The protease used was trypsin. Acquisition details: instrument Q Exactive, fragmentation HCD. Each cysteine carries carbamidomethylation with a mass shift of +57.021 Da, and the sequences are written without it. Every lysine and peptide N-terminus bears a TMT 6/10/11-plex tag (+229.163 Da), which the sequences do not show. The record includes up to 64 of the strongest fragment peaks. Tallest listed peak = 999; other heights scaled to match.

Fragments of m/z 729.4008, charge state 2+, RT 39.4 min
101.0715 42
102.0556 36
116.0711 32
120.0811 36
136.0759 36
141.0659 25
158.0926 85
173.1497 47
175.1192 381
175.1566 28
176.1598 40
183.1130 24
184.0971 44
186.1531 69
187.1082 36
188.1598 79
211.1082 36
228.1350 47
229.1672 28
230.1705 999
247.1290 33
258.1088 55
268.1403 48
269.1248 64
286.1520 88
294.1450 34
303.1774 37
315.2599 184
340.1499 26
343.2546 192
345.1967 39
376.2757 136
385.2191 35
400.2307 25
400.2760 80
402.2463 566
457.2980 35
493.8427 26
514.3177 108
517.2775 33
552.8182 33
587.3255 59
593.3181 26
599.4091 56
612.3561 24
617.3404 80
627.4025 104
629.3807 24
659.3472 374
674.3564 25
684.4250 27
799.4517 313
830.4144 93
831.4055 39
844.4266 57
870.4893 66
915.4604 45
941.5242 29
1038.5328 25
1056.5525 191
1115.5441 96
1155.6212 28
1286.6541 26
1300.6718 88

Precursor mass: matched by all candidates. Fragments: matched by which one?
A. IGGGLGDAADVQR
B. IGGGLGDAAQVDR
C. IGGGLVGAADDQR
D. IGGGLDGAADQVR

IGGGLGDAADVQR, candidate A. In terms of matched b and y ions, the counts are 17 for A, 14 for B, 10 for C and 15 for D.

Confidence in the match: very high, 99%
Annotated peaks: [(101.0715, "imm Q"), (158.0926, "y1-NH3"), (175.1192, "y1"), (228.1350, "internal VQ"), (230.1705, "cleaved tag"), (258.1088, "internal DAA"), (286.1520, "y2-NH3"), (303.1774, "y2"), (315.2599, "a1"), (343.2546, "b1"), (385.2191, "y3-NH3"), (400.2760, "b2"), (402.2463, "y3"), (457.2980, "b3"), (514.3177, "b4"), (517.2775, "y4"), (599.4091, "a5"), (627.4025, "b5"), (659.3472, "y6"), (684.4250, "b6"), (799.4517, "b7"), (870.4893, "b8"), (941.5242, "b9"), (1038.5328, "b10-H2O"), (1056.5525, "b10"), (1115.5441, "y12"), (1155.6212, "b11")]